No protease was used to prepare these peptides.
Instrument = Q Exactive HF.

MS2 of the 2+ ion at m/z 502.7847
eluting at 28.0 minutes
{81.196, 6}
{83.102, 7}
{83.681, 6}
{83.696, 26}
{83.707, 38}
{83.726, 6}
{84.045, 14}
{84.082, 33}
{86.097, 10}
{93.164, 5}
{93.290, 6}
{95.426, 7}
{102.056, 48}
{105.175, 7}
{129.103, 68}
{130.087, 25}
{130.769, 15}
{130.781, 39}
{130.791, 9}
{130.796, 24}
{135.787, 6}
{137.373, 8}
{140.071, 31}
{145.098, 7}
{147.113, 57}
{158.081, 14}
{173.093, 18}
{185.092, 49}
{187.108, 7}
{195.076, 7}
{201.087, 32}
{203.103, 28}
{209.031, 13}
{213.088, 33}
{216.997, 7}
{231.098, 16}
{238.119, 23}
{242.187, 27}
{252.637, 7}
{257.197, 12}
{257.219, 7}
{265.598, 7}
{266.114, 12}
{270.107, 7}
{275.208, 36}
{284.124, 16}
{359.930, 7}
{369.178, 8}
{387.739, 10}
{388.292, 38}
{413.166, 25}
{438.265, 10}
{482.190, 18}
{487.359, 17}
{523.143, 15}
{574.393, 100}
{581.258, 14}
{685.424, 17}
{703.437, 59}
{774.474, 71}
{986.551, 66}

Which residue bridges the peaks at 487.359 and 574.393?
Taking the difference yields 87.034, in agreement with serine (S), residue mass 87.032.

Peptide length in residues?
A total of 9 residues.

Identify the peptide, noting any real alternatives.
ETAESVLKK
Certainty: 0.99

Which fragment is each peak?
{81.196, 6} n/a
{83.102, 7} n/a
{83.681, 6} n/a
{83.696, 26} n/a
{83.707, 38} n/a
{83.726, 6} n/a
{84.045, 14} immonium E-H2O
{84.082, 33} immonium K-NH3
{86.097, 10} immonium L/I
{93.164, 5} n/a
{93.290, 6} n/a
{95.426, 7} n/a
{102.056, 48} a1
{105.175, 7} n/a
{129.103, 68} y1-H2O
{130.087, 25} y1-NH3
{130.769, 15} n/a
{130.781, 39} n/a
{130.791, 9} n/a
{130.796, 24} n/a
{135.787, 6} n/a
{137.373, 8} n/a
{140.071, 31} n/a
{145.098, 7} internal TA-CO
{147.113, 57} y1
{158.081, 14} n/a
{173.093, 18} internal TA
{185.092, 49} n/a
{187.108, 7} internal SV
{195.076, 7} n/a
{201.087, 32} internal AE
{203.103, 28} a2
{209.031, 13} n/a
{213.088, 33} b2-H2O
{216.997, 7} n/a
{231.098, 16} b2
{238.119, 23} n/a
{242.187, 27} internal LK
{252.637, 7} n/a
{257.197, 12} y2-H2O
{257.219, 7} n/a
{265.598, 7} n/a
{266.114, 12} n/a
{270.107, 7} n/a
{275.208, 36} y2
{284.124, 16} b3-H2O
{359.930, 7} n/a
{369.178, 8} n/a
{387.739, 10} y7^2
{388.292, 38} y3
{413.166, 25} b4-H2O
{438.265, 10} y8^2
{482.190, 18} n/a
{487.359, 17} y4
{523.143, 15} n/a
{574.393, 100} y5
{581.258, 14} n/a
{685.424, 17} y6-H2O
{703.437, 59} y6
{774.474, 71} y7
{986.551, 66} n/a

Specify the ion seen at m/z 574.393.
mz=574.393; ion=y5; description=the last 5 residues (SVLKK), charge 1+

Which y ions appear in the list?
y1, y2, y3, y4, y5, y6, y7 and y8.

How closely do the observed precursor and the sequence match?
Theoretical m/z = 502.7848, thus error = -0.1 ppm.

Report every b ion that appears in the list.
b2.